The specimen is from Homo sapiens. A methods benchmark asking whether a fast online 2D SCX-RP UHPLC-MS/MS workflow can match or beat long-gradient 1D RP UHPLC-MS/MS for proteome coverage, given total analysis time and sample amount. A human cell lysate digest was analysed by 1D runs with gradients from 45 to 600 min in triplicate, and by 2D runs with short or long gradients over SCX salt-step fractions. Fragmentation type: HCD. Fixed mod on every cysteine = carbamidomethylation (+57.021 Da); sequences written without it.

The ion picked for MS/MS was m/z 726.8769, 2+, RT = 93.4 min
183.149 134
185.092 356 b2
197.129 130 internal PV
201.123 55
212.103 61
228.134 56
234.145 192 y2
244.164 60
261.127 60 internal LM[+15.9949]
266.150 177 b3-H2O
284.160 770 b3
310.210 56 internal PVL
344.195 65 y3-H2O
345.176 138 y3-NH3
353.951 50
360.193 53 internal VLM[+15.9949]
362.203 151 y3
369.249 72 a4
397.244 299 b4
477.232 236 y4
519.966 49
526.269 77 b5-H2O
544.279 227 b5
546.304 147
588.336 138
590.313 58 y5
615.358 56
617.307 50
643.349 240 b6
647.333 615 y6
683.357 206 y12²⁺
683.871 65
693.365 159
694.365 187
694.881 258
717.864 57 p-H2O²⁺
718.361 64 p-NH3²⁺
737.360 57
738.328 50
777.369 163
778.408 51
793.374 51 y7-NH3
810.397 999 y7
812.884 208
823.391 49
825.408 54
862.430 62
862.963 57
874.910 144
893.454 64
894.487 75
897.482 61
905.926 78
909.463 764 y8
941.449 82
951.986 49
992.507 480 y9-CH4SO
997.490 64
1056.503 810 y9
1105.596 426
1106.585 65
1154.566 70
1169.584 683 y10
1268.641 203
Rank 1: SPVLM[+15.9949]VYGLDQSK - 99%
PTMs: oxidation on M5; Molecular formula: C64H105N15O21S; Monoisotopic mass: 1451.7330 Da; Backbone bonds with an ion: 11 of 12